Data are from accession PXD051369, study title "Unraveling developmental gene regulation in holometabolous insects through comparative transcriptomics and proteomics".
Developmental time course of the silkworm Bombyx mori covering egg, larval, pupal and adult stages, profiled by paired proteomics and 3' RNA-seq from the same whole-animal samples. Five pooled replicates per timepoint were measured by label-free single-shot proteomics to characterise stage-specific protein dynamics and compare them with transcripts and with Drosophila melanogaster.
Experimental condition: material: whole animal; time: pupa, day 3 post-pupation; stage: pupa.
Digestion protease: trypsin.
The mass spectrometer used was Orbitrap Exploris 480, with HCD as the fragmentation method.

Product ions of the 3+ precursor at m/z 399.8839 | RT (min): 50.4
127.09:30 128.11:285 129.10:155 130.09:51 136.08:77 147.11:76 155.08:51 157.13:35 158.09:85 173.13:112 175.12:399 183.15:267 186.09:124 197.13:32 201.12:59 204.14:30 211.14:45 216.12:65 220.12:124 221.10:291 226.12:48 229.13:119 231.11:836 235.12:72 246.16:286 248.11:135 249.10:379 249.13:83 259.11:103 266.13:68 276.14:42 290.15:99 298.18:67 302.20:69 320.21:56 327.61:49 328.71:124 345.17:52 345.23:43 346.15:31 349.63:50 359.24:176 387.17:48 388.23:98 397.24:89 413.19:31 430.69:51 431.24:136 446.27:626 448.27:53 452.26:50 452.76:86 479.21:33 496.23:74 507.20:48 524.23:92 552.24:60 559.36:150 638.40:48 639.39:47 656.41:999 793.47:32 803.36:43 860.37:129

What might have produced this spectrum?
EFQHPISIAR
Match confidence: confident

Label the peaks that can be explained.
158.09: y1-NH3, 173.13: IS-CO internal, 175.12: y1, 183.15: PI-CO internal, 201.12: IS internal, 211.14: PI internal, 229.13: y2-NH3, 235.12: HP internal, 246.16: y2, 249.13: a2, 259.11: b2-H2O, 266.13: QH internal, 276.14: FQ internal, 298.18: PIS internal, 328.71: y6^2, 359.24: y3, 387.17: b3-H2O, 388.23: y7-H2O^2, 397.24: y7^2, 413.19: FQH internal, 446.27: y4, 452.26: y8-H2O^2, 452.76: y8-NH3^2, 524.23: b4-H2O, 559.36: y5, 638.40: y6-H2O, 656.41: y6, 793.47: y7

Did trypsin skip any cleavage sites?
There are none.

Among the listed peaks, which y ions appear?
y1, y2, y3, y4, y5, y6 and y7.

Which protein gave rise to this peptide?
Isoaspartyl peptidase/L-asparaginase GA20639 (A0A8R2C9E5), residues 118 to 127 (not unique: other genes encoding it, 2).